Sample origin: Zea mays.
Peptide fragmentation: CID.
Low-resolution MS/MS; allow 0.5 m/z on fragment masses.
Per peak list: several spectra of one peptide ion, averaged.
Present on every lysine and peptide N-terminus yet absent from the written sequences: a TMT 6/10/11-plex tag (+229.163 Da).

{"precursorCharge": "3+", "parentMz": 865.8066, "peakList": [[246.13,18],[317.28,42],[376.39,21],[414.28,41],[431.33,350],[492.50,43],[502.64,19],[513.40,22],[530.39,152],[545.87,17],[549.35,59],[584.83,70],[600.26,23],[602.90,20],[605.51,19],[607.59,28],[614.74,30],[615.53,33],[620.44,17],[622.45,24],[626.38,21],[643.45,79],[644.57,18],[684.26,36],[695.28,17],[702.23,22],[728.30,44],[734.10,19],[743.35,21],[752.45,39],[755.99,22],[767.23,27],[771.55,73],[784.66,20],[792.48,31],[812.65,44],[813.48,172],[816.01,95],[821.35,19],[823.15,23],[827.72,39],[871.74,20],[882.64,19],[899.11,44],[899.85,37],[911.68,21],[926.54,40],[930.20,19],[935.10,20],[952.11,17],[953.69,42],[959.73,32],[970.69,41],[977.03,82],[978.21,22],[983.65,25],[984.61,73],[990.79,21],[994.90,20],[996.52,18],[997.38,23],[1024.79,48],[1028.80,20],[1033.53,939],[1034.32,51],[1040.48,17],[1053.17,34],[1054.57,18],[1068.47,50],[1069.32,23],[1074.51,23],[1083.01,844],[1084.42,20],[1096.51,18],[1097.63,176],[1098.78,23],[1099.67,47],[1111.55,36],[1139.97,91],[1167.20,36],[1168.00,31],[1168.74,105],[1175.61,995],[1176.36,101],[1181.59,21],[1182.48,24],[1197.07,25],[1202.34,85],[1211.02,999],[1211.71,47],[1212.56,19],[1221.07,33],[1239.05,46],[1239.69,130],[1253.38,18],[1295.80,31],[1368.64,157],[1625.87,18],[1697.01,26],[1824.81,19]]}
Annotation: y3 (317.28), y4-17 (414.28), y4 (431.33), y5-17 (513.40), y5 (530.39), b4 (615.53), y6-17 (626.38), y6 (643.45), y6 isotope (644.57), b5 (743.35), y7 (771.55), b13^2 (813.48), y9 (970.69), b16^2 (977.03), b7 (984.61), b17^2 (1033.53), b18^2 (1083.01), b8 (1097.63), b8 isotope (1098.78), y10 (1099.67), b19^2 (1139.97), b9 (1168.74), b20^2 (1175.61), b21-18^2 (1202.34), b21^2 (1211.02), b10 (1239.69), b11 (1368.64), b13 (1625.87), b14 (1697.01)
Hits:
#1 QSGIQQLLAAEQEAQQIVNAAR (99%)
PTMs: only the fixed ones; Theoretical neutral mass: 2594.3979 Da; Bond coverage: 17 of 21; Residues whose order the peaks leave open: Q1-I4, Q6-L7